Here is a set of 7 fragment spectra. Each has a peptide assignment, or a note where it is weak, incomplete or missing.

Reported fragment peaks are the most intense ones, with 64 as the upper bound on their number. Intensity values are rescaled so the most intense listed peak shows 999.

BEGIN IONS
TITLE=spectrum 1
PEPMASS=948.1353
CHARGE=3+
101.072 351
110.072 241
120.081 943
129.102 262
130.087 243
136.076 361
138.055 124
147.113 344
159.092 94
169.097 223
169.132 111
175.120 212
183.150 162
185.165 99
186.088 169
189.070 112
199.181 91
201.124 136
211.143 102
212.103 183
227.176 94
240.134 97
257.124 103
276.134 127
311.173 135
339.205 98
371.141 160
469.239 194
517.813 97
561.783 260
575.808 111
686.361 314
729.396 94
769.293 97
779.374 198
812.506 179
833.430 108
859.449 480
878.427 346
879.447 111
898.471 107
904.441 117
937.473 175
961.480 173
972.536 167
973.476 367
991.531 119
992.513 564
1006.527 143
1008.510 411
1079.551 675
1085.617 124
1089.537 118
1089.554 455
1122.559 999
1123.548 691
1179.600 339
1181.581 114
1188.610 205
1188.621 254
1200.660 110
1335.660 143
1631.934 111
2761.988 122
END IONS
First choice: KGAC(cam)IGVFQQVFAGQEPADSLFDVMK [0.90]
Peak assignments: {"147.113": "y1 +K", "1122.559": "y10", "561.783": "y10²⁺", "686.361": "b7", "833.430": "b8 +F", "961.480": "b9 +Q", "1089.554": "b10 +Q", "1188.621": "b11 +V", "129.102": "y1-H2O", "130.087": "y1-NH3", "169.097": "b2-NH3", "240.134": "b3-NH3", "257.124": "b5-NH3²⁺", "276.134": "internal FAG", "101.072": "immonium Q", "120.081": "immonium F"}

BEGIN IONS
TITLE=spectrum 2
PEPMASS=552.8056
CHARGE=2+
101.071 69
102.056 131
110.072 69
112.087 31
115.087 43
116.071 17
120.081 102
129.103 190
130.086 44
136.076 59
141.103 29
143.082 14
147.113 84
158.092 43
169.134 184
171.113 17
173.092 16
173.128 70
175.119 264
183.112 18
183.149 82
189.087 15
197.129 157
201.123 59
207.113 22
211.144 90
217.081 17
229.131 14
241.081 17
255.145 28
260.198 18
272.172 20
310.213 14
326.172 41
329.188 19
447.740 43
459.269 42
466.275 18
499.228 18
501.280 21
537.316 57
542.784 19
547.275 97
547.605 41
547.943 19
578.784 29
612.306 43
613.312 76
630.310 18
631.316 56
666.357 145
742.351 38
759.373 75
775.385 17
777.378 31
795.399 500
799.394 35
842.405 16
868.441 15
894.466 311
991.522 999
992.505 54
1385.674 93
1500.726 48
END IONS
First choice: LPLSFEDKR [0.35]
Peak assignments: {"175.119": "y1 +R", "894.466": "y7", "447.740": "y7²⁺", "991.522": "y8 +P", "211.144": "b2 +LP", "158.092": "y1-NH3", "183.149": "a2", "102.056": "immonium E", "112.087": "immonium R-NH3", "120.081": "immonium F"}

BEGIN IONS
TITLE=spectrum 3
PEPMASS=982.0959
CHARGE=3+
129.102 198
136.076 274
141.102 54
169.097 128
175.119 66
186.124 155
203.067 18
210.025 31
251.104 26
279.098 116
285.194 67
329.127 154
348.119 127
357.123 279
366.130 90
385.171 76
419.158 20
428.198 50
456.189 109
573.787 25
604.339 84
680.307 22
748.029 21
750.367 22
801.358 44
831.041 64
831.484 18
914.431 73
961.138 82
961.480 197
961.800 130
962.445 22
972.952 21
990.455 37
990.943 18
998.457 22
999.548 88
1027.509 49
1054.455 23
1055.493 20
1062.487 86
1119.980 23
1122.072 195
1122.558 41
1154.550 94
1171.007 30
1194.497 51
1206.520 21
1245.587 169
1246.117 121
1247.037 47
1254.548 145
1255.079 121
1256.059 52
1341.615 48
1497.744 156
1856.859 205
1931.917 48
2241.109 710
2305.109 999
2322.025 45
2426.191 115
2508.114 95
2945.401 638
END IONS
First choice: no peptide assigned

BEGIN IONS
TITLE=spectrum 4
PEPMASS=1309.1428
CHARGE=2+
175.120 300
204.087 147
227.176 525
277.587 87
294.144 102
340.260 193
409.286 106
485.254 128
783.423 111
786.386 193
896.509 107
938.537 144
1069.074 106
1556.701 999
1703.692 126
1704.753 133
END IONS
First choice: ILLASTDSLFPTDVENDATEFYR [0.90]
Peak assignments: {"175.120": "y1 +R", "485.254": "y3 +FY", "786.386": "y6 +ATE", "1556.701": "y13", "227.176": "b2 +IL", "340.260": "b3 +L", "783.423": "b8-H2O", "896.509": "b9-H2O"}

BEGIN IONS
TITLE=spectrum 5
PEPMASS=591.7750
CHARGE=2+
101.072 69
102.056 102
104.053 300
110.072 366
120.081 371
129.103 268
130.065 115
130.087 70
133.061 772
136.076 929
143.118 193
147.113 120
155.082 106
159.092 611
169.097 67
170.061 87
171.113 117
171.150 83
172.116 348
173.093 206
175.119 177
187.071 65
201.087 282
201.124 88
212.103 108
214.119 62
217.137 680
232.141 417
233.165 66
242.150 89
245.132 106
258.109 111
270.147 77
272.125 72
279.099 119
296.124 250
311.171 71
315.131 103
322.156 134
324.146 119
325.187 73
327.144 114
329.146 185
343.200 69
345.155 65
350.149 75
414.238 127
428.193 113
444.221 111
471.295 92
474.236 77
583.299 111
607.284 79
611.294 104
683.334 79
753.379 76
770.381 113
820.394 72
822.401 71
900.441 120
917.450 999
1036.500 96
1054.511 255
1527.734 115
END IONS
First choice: no reliable match

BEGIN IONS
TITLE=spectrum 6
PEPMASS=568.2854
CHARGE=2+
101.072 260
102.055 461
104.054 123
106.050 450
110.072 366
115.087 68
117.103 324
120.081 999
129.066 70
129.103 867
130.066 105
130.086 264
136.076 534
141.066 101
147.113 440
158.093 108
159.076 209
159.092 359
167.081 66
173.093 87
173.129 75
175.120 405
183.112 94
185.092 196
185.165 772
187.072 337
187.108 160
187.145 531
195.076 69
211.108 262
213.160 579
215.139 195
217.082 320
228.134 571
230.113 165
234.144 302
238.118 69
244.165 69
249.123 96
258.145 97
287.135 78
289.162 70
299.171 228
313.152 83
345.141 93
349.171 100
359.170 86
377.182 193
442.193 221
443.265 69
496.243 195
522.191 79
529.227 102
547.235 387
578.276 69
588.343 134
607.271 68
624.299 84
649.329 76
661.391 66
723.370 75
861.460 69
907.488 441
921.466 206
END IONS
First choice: no peptide assigned

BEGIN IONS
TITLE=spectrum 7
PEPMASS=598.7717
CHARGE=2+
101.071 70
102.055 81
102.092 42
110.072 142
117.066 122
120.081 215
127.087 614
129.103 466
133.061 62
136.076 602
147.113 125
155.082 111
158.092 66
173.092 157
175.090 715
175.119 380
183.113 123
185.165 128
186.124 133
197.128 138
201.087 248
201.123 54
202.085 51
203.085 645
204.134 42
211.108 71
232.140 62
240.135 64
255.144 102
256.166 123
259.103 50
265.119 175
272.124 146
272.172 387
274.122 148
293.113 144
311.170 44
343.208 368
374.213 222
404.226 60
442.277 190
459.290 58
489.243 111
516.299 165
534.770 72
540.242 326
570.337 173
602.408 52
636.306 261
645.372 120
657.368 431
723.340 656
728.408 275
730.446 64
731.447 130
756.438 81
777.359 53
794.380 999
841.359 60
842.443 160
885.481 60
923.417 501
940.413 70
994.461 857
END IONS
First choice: no peptide assigned

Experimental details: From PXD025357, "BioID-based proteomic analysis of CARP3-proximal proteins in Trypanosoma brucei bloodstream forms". The sample was obtained from Trypanosoma brucei. The protease here was trypsin. The mass spectrometer was Q Exactive. Fragment m/z values are singly charged equivalents where a charge could be assigned, and as recorded otherwise.